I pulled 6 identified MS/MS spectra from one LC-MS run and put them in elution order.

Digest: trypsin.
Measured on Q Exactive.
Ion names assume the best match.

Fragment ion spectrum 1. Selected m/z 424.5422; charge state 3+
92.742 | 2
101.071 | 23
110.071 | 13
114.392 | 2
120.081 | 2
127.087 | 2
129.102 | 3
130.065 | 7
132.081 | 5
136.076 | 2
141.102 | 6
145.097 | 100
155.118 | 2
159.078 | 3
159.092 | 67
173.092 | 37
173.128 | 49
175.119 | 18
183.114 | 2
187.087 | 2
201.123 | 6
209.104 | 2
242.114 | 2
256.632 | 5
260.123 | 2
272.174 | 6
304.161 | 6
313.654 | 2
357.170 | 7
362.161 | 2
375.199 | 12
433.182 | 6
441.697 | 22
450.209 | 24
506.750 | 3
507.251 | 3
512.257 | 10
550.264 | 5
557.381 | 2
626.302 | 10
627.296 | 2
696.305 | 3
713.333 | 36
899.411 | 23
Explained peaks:
175.119 → y1+
304.161 → y2+
375.199 → y3+
512.257 → y4+
256.632 → y4++
626.302 → y5+
313.654 → y5++
713.333 → y6+
357.170 → y6++
899.411 → y7+
450.209 → y7++
506.750 → y8++
550.264 → y9++
173.092 → b2+
260.123 → b3+
696.305 → y6-NH3+
441.697 → y7-NH3++
242.114 → b3-H2O+
145.097 → a2+
159.078 → internal AS
173.128 → internal SL-CO
183.114 → internal SL-H2O
201.123 → internal SL
209.104 → internal HA
110.071 → Imm-H
159.092 → Imm-W
507.251 → y8++ M+1
Best hit: TASLWSNHAER
Estimated probability: 0.99
PTMs: none; Chemical formula: C54H82N18O18; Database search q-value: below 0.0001; Measured neutral mass: 1270.605 Da; Order not fixed by the main ion series: T1-A2

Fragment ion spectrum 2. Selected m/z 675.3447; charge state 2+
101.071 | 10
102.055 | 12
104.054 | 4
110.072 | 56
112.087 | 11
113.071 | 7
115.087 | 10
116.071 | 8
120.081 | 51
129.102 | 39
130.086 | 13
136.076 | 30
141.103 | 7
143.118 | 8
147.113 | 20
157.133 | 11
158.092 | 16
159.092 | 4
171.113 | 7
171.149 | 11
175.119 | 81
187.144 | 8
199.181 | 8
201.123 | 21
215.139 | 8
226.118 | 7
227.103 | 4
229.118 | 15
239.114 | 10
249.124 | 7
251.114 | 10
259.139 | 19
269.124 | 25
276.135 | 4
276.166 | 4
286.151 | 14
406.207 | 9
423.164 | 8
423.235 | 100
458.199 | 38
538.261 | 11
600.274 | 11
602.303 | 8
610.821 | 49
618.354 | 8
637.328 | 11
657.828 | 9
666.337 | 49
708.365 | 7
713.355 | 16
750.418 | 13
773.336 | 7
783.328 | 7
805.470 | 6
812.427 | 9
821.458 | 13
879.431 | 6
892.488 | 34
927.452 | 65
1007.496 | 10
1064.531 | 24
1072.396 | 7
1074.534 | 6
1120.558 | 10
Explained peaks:
175.119 → y1+
276.166 → y2+
423.235 → y3+
538.261 → y4+
637.328 → y5+
750.418 → y6+
821.458 → y7+
892.488 → y8+
1064.531 → y10+
610.821 → y11++
286.151 → b2+
458.199 → b4+
600.274 → b6+
713.355 → b7+
812.427 → b8+
927.452 → b9+
158.092 → y1-NH3+
259.139 → y2-NH3+
406.207 → y3-NH3+
602.303 → y11-NH3++
269.124 → b2-NH3+
102.055 → a1+
666.337 → p-H2O++
249.124 → internal FT
112.087 → Imm-R-NH3
120.081 → Imm-F
Best hit: ERGDAALVDFTR
Estimated probability: 0.99
PTMs: none; Chemical formula: C57H92N18O20; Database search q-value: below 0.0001; Measured neutral mass: 1348.675 Da; Order not fixed by the main ion series: G3-D4

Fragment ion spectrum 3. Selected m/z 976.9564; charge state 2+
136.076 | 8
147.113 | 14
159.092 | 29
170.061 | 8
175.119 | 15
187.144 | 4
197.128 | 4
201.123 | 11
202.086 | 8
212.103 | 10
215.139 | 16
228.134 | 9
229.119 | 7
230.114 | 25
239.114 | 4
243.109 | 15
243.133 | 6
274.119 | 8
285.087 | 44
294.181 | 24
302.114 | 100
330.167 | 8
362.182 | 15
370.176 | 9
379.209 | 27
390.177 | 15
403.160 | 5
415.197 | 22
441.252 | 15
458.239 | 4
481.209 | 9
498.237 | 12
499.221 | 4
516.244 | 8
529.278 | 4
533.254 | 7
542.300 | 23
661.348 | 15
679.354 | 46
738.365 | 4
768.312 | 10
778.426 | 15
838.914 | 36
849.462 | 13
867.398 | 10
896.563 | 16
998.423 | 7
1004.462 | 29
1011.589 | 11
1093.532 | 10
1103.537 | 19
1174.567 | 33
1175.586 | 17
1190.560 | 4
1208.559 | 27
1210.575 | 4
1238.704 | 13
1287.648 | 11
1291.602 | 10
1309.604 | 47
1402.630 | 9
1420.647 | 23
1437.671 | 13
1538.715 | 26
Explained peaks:
147.113 → y1+
294.181 → y2+
441.252 → y3+
542.300 → y4+
679.354 → y5+
778.426 → y6+
849.462 → y7+
1093.532 → y9+
1208.559 → y10+
1309.604 → y11+
1437.671 → y12+
1538.715 → y13+
302.114 → b2+
415.197 → b3+
516.244 → b4+
661.348 → y5-H2O+
1291.602 → y11-H2O+
1420.647 → y12-NH3+
498.237 → b4-H2O+
274.119 → a2+
187.144 → internal IT-CO
197.128 → internal IT-H2O
201.123 → internal DI-CO
212.103 → internal TQ-H2O
215.139 → internal IT
229.119 → internal DI
230.114 → internal TQ
239.114 → internal HT
330.167 → internal DIT
533.254 → internal HTFF
159.092 → Imm-W
Best hit: WDITQTDDEAVHTFFK
Estimated probability: 0.99
PTMs: none; Chemical formula: C89H125N21O29; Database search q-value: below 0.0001; Measured neutral mass: 1951.898 Da; Order not fixed by the main ion series: W1-D2, D8-E9

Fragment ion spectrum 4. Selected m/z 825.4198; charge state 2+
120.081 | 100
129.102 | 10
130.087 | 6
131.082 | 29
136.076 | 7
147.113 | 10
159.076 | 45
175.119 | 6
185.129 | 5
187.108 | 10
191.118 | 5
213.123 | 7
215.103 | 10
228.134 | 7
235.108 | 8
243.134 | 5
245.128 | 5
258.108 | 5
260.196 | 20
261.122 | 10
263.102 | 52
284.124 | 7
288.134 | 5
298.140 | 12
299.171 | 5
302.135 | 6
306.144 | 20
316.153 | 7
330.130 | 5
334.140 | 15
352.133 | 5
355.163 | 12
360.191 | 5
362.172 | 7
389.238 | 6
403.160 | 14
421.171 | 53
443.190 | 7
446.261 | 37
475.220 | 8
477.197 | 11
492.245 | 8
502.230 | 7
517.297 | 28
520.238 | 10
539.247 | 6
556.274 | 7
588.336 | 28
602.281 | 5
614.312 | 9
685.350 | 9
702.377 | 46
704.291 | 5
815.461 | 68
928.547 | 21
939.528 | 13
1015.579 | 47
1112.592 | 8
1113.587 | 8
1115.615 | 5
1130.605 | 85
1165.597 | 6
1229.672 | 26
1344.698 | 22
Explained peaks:
147.113 → y1+
260.196 → y2+
389.238 → y3+
446.261 → y4+
517.297 → y5+
588.336 → y6+
702.377 → y7+
815.461 → y8+
928.547 → y9+
1015.579 → y10+
1130.605 → y11+
1229.672 → y12+
1344.698 → y13+
159.076 → b2+
306.144 → b3+
421.171 → b4+
520.238 → b5+
129.102 → y1-H2O+
130.087 → y1-NH3+
685.350 → y7-NH3+
1112.592 → y11-H2O+
1113.587 → y11-NH3+
288.134 → b3-H2O+
403.160 → b4-H2O+
502.230 → b5-H2O+
704.291 → b7-H2O+
131.082 → a2+
492.245 → a5+
187.108 → internal DV-CO
215.103 → internal DV
228.134 → internal IN
235.108 → internal FD-CO
243.134 → internal EL
258.108 → internal AGE
263.102 → internal FD
284.124 → internal VDS-H2O
299.171 → internal INA
302.135 → internal VDS
330.130 → internal DVD
334.140 → internal AFD
362.172 → internal FDV
477.197 → internal FDVD
120.081 → Imm-F
Best hit: SAFDVDSIINAAGELK
Estimated probability: 0.99
PTMs: none; Chemical formula: C72H116N18O26; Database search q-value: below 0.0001; Measured neutral mass: 1648.825 Da; Order not fixed by the main ion series: S1-A2

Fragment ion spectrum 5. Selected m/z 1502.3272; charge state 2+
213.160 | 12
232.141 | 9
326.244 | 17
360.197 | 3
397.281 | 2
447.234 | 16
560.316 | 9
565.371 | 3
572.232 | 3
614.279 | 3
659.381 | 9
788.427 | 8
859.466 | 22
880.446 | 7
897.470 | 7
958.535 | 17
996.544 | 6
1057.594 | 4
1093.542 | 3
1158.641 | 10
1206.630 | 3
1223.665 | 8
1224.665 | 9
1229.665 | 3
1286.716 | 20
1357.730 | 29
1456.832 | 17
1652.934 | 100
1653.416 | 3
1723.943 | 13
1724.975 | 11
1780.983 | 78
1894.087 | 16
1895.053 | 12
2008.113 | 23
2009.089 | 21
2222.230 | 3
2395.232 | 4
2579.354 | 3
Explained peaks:
232.141 → y2+
360.197 → y3+
447.234 → y4+
560.316 → y5+
659.381 → y6+
788.427 → y7+
859.466 → y8+
958.535 → y9+
1057.594 → y10+
1158.641 → y11+
1229.665 → y12+
1286.716 → y13+
1357.730 → y14+
1456.832 → y15+
1652.934 → y17+
1723.943 → y18+
1780.983 → y19+
1894.087 → y20+
2008.113 → y21+
2222.230 → y23+
2579.354 → y27+
213.160 → b2+
326.244 → b3+
897.470 → b9+
996.544 → b10+
1223.665 → b12+
880.446 → b9-NH3+
1093.542 → b11-NH3+
1206.630 → b12-NH3+
397.281 → internal LLVA
1224.665 → b12+ M+1
Best hit: VLLVANGDDVNIGAPVVAGATVVAEVISQGR
Estimated probability: 0.99
PTMs: none; Chemical formula: C131H223N37O43; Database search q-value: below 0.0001; Measured neutral mass: 3002.640 Da; Order not fixed by the main ion series: V1-L2, A5-D8, P15-V16, G30-R31

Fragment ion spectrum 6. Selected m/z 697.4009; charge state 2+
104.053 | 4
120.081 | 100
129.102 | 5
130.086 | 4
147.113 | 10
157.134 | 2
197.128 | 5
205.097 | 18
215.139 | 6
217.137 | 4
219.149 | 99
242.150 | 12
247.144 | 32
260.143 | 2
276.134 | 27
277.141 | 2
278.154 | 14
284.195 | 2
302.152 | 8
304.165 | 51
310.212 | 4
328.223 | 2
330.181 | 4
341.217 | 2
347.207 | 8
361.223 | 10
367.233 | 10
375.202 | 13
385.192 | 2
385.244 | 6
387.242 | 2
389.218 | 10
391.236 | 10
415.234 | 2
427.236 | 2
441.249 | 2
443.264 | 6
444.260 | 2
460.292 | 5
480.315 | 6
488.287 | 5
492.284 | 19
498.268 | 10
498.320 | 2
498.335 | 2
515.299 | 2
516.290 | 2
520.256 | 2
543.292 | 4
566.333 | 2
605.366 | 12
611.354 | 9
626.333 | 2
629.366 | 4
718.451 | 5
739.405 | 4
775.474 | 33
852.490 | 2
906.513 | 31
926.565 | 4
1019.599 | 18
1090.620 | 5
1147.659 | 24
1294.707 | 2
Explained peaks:
147.113 → y1+
278.154 → y2+
391.236 → y3+
492.284 → y4+
605.366 → y5+
718.451 → y6+
775.474 → y7+
906.513 → y8+
1019.599 → y9+
1147.659 → y11+
247.144 → b2+
304.165 → b3+
375.202 → b4+
488.287 → b5+
129.102 → y1-H2O+
130.086 → y1-NH3+
260.143 → y2-H2O+
219.149 → a2+
347.207 → a4+
460.292 → a5+
197.128 → internal LT-H2O
205.097 → internal FG
215.139 → internal LT
242.150 → internal GAL
276.134 → internal FGA
284.195 → internal GLL
302.152 → internal LMG
310.212 → internal LLT-H2O
328.223 → internal LLT
385.244 → internal GLLT
389.218 → internal FGAL
415.234 → internal LMGL
104.053 → Imm-M
120.081 → Imm-F
Best hit: VFGALMGLLTLMK
Estimated probability: 0.99
PTMs: none; Chemical formula: C65H112N14O15S2; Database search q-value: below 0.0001; Measured neutral mass: 1392.787 Da; Order not fixed by the main ion series: V1-F2